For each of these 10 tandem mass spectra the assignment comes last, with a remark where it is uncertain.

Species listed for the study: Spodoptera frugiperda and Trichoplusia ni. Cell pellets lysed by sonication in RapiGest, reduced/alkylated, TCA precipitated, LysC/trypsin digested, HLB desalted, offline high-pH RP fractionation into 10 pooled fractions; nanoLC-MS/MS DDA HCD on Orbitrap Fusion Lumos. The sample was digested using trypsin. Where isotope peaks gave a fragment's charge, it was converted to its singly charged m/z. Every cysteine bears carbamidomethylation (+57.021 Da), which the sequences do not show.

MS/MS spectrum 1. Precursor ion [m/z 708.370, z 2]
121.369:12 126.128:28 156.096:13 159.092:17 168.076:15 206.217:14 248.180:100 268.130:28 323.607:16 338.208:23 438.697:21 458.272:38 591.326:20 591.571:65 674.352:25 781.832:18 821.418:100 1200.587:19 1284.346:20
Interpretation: [Gln->pyro-Glu]-QLLAWFSEPSVR
Probability: 90%
Annotated peaks: 821.418 = y7+ | 458.272 = y4+ | 674.352 = y6+ | 338.208 = b3+ | 159.092 = W immonium

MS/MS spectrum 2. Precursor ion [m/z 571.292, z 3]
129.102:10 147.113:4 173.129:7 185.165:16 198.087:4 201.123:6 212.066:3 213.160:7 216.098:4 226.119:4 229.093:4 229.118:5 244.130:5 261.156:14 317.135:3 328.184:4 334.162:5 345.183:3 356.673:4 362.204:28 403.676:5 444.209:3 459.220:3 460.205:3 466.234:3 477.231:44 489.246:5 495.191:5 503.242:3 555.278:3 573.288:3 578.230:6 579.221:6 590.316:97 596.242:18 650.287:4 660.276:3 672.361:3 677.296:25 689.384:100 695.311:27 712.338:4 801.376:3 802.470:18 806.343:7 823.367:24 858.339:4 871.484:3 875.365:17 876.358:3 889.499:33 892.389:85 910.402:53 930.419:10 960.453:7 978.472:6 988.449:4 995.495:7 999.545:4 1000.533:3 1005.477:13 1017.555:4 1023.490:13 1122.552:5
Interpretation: NNEHTVQSLVLDTNK
Probability: 99%
Annotated peaks: 689.384 = y6+ | 590.316 = y5+ | 892.389 = b8-H2O+ | 910.402 = b8+ | 477.231 = y4+ | 889.499 = y8+ | 362.204 = y3+ | 695.311 = b6+ | 677.296 = b6-H2O+ | 823.367 = b7+ | 802.470 = y7+ | 596.242 = b5+ | 185.165 = int LV-CO | 261.156 = y2+ | 1023.490 = b9+ | 1005.477 = b9-H2O+ | 129.102 = y1-H2O+ | 213.160 = int LV | 995.495 = a9+ | 173.129 = int TV-CO | 806.343 = b7-NH3+ | 578.230 = b5-H2O+ | 201.123 = int TV | 579.221 = b5-NH3+ | 495.191 = b4+ | 229.118 = int LD | 1122.552 = b10+ | 244.130 = y2-NH3+ | 403.676 = b7-NH3++ | 198.087 = int QS-H2O | 147.113 = y1+ | 999.545 = y9-H2O+ | 216.098 = int QS | 229.093 = b2+ | 328.184 = int VLD | 1017.555 = y9+ | 503.242 = b9-H2O++ | 573.288 = y5-NH3+ | 672.361 = y6-NH3+ | 459.220 = y4-H2O+ | 871.484 = y8-H2O+ | 1000.533 = y9-NH3+ | 212.066 = b2-NH3+ | 460.205 = y4-NH3+ | 444.209 = int LDTN

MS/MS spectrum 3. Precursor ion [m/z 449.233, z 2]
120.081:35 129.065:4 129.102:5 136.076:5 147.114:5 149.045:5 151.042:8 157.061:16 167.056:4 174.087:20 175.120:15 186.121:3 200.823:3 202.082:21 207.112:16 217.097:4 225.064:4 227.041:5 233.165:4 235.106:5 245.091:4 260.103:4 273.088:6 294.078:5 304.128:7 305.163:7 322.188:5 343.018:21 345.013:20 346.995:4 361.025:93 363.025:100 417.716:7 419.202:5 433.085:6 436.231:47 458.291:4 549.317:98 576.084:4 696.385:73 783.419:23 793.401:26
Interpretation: NSFLNFR
Probability: 99%
Annotated peaks: 549.317 = y4+ | 696.385 = y5+ | 436.231 = y3+ | 120.081 = F immonium | 783.419 = y6+ | 202.082 = b2+ | 174.087 = a2+ | 207.112 = int SF-CO | 175.120 = y1+ | 305.163 = y2-NH3+ | 322.188 = y2+ | 419.202 = y3-NH3+ | 235.106 = int SF | 217.097 = int SF-H2O

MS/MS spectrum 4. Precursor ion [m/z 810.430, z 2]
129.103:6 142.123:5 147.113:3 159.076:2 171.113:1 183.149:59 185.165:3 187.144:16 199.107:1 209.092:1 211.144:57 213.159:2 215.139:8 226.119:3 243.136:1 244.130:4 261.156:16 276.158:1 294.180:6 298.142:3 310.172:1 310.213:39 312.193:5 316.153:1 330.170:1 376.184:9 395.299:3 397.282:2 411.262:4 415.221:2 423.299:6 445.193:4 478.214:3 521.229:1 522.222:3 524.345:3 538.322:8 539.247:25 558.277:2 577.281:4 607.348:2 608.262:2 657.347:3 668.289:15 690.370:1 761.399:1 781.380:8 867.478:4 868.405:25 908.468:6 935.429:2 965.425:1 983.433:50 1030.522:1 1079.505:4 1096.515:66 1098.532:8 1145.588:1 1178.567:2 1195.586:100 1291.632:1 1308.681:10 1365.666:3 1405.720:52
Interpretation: ITPIVIDSLEYDNK
Probability: 99%
Annotated peaks: 1195.586 = y10+ | 1096.515 = y9+ | 183.149 = int PI-CO | 211.144 = int PI | 1405.720 = y12+ | 983.433 = y8+ | 310.213 = int PIV | 868.405 = y7+ | 539.247 = y4+ | 187.144 = a2+ | 261.156 = y2+ | 668.289 = y5+ | 1308.681 = y11+ | 376.184 = y3+ | 215.139 = b2+ | 538.322 = int PIVID | 781.380 = y6+ | 294.180 = b3-H2O+ | 129.103 = y1-H2O+ | 423.299 = int PIVI | 312.193 = b3+ | 244.130 = y2-NH3+ | 411.262 = int TPIV | 445.193 = int DSLE | 522.222 = y4-NH3+ | 298.142 = int IDS-H2O | 147.113 = y1+ | 185.165 = int IV-CO | 524.345 = b5+ | 1178.567 = y10-NH3+ | 213.159 = int IV | 415.221 = int VIDS | 316.153 = int IDS | 199.107 = int TP | 965.425 = y8-H2O+ | 243.136 = int LE | 171.113 = int TP-CO | 1291.632 = y11-NH3+

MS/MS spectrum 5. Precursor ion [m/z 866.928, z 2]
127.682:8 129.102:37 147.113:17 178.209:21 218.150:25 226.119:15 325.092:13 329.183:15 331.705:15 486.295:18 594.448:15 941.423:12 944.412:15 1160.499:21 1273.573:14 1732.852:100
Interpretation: KDEDLDDLTDLLEAK
Probability: 90%
Annotated peaks: 1732.852 = precursor+ | 129.102 = y1-H2O+ | 218.150 = y2+ | 1160.499 = b10+ | 147.113 = y1+ | 329.183 = y3-H2O+ | 226.119 = b2-H2O+ | 1273.573 = b11+

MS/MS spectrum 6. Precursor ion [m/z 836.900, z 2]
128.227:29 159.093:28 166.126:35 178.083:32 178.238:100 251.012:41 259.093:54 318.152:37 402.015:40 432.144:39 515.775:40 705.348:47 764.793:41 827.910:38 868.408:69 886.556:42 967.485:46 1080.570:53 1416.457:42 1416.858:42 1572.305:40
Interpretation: GSMGIM[Oxidation]LVYDVTNEK
Probability: 75%
Other candidates: GSM[Oxidation]GIMLVYDVTNEK [15%]
Positional isomers that this scan does not fully resolve.
Annotated peaks for the first candidate: 868.408 = y7+ | 1080.570 = y9+ | 705.348 = y6+ | 967.485 = y8+ | 827.910 = precursor-H2O++

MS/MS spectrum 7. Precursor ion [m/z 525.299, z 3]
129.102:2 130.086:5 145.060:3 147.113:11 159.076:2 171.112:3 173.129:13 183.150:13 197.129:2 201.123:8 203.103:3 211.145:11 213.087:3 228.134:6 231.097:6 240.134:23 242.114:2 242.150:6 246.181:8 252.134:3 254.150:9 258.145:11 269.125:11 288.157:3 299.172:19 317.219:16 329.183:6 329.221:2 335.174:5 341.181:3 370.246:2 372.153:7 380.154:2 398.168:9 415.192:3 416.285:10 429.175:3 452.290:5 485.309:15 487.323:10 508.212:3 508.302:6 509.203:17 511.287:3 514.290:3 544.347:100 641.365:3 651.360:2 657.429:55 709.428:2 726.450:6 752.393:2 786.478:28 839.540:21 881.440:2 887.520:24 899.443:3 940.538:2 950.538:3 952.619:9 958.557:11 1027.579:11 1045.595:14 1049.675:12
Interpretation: GSLASLSATELGAVAVK
Probability: 99%
Annotated peaks: 544.347 = y6+ | 657.429 = y7+ | 786.478 = y8+ | 887.520 = y9+ | 240.134 = b3-H2O+ | 299.172 = int GAVA | 317.219 = y3+ | 1045.595 = y11+ | 173.129 = int SL-CO | 958.557 = y10+ | 258.145 = b3+ | 1027.579 = y11-H2O+ | 147.113 = y1+ | 416.285 = y4+ | 487.323 = y5+ | 246.181 = y2+ | 201.123 = int SL | 242.150 = int LGA | 329.183 = b4+ | 231.097 = int TE | 228.134 = int GAV | 130.086 = y1-NH3+ | 203.103 = int TE-CO | 171.112 = int LG | 213.087 = int TE-H2O | 288.157 = int SLS | 145.060 = b2+ | 511.287 = b6-H2O+ | 899.443 = b10-H2O+ | 514.290 = y11-H2O++ | 129.102 = y1-H2O+ | 159.076 = int AS | 940.538 = y10-H2O+ | 329.221 = y7++

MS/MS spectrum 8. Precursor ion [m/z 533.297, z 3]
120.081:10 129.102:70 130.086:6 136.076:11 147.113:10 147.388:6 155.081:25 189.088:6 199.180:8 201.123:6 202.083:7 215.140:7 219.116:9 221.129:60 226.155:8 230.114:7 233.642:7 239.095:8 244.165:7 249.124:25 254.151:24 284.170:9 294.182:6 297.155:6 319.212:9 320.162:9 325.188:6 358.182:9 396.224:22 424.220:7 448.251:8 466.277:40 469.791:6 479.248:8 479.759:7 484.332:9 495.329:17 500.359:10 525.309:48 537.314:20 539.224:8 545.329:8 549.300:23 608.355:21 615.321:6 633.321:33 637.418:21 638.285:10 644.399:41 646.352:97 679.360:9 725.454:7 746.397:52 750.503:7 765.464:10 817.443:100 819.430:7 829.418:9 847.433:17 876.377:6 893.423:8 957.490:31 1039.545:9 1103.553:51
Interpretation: KIPGVPIM[Oxidation]YVAEHK
Probability: 90%
Annotated peaks: 129.102 = y1-H2O+ | 746.397 = y6+ | 1103.553 = y9+ | 549.300 = b10-NH3++ | 495.329 = b5+ | 136.076 = Y immonium | 147.113 = y1+ | 829.418 = y7-CH4SO+ | 284.170 = y2+ | 893.423 = y7+ | 876.377 = y7-NH3+ | 130.086 = y1-NH3+

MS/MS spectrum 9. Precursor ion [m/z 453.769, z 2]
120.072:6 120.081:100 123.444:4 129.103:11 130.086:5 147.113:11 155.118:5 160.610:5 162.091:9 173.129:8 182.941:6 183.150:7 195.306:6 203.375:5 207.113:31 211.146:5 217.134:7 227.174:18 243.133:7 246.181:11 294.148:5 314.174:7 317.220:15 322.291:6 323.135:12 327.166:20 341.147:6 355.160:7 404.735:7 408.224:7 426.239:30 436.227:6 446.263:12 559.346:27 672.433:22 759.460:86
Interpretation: FSLLEAVK
Probability: 99%
Annotated peaks: 120.081 = F immonium | 759.460 = y7+ | 207.113 = a2+ | 559.346 = y5+ | 672.433 = y6+ | 227.174 = int LL | 317.220 = y3+ | 446.263 = y4+ | 129.103 = y1-H2O+ | 246.181 = y2+ | 147.113 = y1+ | 314.174 = int LEA | 243.133 = int LE | 130.086 = y1-NH3+

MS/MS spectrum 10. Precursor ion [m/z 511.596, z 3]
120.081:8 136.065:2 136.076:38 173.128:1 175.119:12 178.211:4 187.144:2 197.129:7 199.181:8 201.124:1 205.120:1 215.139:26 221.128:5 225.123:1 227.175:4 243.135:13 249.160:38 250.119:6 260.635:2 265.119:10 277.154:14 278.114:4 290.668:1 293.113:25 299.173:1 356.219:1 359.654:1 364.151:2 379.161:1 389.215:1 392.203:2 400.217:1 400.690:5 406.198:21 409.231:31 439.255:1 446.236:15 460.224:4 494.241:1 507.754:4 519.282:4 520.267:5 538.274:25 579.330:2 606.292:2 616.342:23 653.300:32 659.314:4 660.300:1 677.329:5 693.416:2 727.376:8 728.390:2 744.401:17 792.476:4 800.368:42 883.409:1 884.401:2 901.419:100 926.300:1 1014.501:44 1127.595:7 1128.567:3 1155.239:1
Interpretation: IYEIITFDEPHR
Probability: 99%
Annotated peaks: 901.419 = y7+ | 1014.501 = y8+ | 800.368 = y6+ | 249.160 = a2+ | 136.076 = Y immonium | 653.300 = y5+ | 409.231 = y3+ | 215.139 = int IT | 538.274 = y4+ | 293.113 = int YE | 406.198 = b3+ | 277.154 = b2+ | 243.135 = int EI | 175.119 = y1+ | 265.119 = int YE-CO | 199.181 = int II-CO | 120.081 = F immonium | 1127.595 = y9+ | 197.129 = int IT-H2O | 520.267 = y4-H2O+ | 400.690 = y6++ | 519.282 = b4+ | 227.175 = int II | 507.754 = y8++ | 187.144 = int IT-CO | 260.635 = y4-H2O++ | 364.151 = int TFD | 392.203 = y3-NH3+ | 883.409 = y7-H2O+ | 205.120 = y3++ | 225.123 = int EI-H2O | 356.219 = int EII